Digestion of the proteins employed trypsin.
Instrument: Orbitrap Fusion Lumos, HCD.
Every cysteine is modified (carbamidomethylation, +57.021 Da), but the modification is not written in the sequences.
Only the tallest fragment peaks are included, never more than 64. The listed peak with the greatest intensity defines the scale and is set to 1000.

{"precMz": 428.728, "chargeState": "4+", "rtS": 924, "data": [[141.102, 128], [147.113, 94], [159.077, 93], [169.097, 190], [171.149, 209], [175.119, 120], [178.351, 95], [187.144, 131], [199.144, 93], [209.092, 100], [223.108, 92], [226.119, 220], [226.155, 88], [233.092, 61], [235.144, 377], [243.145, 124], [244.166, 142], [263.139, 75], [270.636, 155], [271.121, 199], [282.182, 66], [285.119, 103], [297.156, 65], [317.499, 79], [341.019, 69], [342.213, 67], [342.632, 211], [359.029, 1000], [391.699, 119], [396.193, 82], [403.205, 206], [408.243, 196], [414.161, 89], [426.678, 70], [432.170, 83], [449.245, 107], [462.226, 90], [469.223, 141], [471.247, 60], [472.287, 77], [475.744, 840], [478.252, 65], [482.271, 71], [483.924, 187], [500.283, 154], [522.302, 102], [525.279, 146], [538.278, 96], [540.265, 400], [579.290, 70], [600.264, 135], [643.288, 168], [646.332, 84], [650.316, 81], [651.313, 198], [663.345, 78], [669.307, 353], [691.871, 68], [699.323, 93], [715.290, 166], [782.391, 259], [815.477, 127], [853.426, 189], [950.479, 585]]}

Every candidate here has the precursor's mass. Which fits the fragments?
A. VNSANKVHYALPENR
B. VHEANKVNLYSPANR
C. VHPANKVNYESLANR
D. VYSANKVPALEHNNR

D.

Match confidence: firm, 99%
Fragment assignments:
141.10 → int. PA-28
159.08 → int. SA
169.10 → int. PA
175.12 → y1
235.14 → a2
243.15 → int. NK
263.14 → b2
270.64 → y4^2
282.18 → int. PAL
317.50 → y8^3
342.21 → int. NKV
391.70 → y6^2
403.21 → y3
475.74 → y8^2
483.92 → y13^3
522.30 → b10^2
525.28 → y9^2
538.28 → y14^3
540.27 → y4
663.35 → b6
669.31 → y5
782.39 → y6
853.43 → y7
950.48 → y8